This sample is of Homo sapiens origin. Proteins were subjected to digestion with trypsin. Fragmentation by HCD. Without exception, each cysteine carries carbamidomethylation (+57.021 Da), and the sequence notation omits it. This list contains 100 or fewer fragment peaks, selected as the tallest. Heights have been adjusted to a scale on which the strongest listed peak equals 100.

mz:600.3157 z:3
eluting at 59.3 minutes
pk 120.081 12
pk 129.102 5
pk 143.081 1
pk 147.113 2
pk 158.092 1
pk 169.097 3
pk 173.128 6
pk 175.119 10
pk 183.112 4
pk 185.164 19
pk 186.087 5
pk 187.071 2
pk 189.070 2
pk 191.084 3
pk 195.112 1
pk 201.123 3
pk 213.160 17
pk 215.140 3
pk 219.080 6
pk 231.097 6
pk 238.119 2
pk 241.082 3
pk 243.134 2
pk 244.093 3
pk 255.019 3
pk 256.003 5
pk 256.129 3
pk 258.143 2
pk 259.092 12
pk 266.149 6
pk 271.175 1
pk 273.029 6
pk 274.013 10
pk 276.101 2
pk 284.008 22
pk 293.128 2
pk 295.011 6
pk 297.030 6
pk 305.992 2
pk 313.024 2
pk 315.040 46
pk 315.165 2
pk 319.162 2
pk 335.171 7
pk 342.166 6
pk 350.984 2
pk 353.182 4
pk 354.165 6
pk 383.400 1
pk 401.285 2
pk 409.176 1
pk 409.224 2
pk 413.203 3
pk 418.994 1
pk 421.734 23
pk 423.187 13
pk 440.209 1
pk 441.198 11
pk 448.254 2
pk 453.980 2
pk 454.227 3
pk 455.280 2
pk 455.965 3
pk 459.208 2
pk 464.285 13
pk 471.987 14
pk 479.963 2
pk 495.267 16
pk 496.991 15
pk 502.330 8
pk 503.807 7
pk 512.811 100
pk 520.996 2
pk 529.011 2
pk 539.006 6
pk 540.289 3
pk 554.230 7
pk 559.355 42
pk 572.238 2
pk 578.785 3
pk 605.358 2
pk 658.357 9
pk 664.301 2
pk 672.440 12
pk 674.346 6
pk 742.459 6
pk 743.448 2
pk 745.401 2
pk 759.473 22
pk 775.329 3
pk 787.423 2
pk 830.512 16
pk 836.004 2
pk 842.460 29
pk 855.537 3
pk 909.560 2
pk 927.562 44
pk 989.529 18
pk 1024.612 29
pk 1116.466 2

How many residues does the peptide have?
17 residues long.

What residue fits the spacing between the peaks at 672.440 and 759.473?
The gap comes to 87.033. The residue that fits is serine (S), residue mass 87.032.

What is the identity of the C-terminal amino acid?
R = arginine.

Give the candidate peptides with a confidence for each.
EELSMGQPPASLGTLLR (prob. 99%)

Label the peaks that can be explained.
158.092 = y1-NH3; 169.097 = int(PA); 173.128 = int(LS-CO); 175.119 = y1; 183.112 = int(LS-H2O); 186.087 = int(GQ); 189.070 = int(MG); 191.084 = int(SM-CO); 195.112 = int(PP); 201.123 = int(LS); 215.140 = int(TL); 219.080 = int(SM); 231.097 = a2; 238.119 = int(PAS-H2O); 241.082 = b2-H2O; 243.134 = int(EL); 256.129 = int(PAS); 258.143 = int(SLG); 259.092 = b2; 266.149 = int(PPA); 271.175 = y2-NH3; 276.101 = int(SMG); 353.182 = int(PPAS); 354.165 = b3-H2O; 401.285 = y3; 441.198 = b4-H2O; 455.280 = y9-H2O²⁺; 459.208 = b4; 464.285 = y9²⁺; 502.330 = y4; 503.807 = y10-H2O²⁺; 512.811 = y10²⁺; 559.355 = y5; 572.238 = b5-H2O; 672.440 = y6; 759.473 = y7; 775.329 = b7; 830.512 = y8; 927.562 = y9; 1024.612 = y10